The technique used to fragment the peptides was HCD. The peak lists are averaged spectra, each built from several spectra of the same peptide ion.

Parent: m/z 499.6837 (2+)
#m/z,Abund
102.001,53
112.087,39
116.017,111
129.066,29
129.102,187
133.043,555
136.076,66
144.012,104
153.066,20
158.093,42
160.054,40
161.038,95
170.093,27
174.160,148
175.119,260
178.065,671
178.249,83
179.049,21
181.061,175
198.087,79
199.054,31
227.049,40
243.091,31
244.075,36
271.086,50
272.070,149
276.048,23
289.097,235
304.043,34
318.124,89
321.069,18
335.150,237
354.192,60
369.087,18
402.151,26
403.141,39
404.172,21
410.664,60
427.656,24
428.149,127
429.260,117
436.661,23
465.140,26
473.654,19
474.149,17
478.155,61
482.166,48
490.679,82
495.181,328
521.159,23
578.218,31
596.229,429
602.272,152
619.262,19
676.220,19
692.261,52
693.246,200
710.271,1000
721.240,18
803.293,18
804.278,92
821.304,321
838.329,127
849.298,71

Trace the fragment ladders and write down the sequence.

The precursor ion at m/z 499.6837 carries charge 2+, so its neutral mass is 997.353 Da.

The y ions, taken from the C-terminus, build up from water plus a proton (19.018):
y1 175.119: +156.101 = R
y 335.150: +160.031 = a gap, perhaps C + G
y 495.181: +160.031 = a gap, perhaps C + G
y 596.229: +101.048 = T
y 710.271: +114.042 = N
y 838.329: +128.058 = Q
MH+ exceeds the last y ion by 160.03, corresponding to a gap, perhaps C + G

Series: b; read from: N-terminus; start: a proton (1.007):
b 289.097: +288.090 = a stretch of undetermined residues
b 403.141: +114.044 = N

Together the steps give [160.03 Da]QNT[160.031 Da][160.031 Da]R, with each open stretch written as its mass.

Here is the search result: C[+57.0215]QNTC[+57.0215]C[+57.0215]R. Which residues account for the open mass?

C[+57.0215] weighs 160.031, for the gap of 160.03.
C[+57.0215] weighs 160.031, for the gap of 160.031.
C[+57.0215] weighs 160.031, for the gap of 160.031.
Total: 997.353 Da calculated, 997.353 Da from the precursor.

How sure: 99%
Peaks accounted for: {"y1": 175.119, "y2": 335.150, "y3": 495.181, "y4": 596.229, "y5": 710.271, "y6": 838.329, "b2": 289.097, "b3": 403.141, "y1-NH3": 158.093, "y2-NH3": 318.124, "y3-NH3": 478.155, "y4-H2O": 578.218, "y5-H2O": 692.261, "y5-NH3": 693.246, "y6-NH3": 821.304, "y6-H2O^2+": 410.664, "b2-H2O": 271.086, "b2-NH3": 272.070, "a1": 133.043, "prec-H2O^2+": 490.679, "internal-C[+57.0215]C[+57.0215]": 321.069, "R-NH3 immonium": 112.087}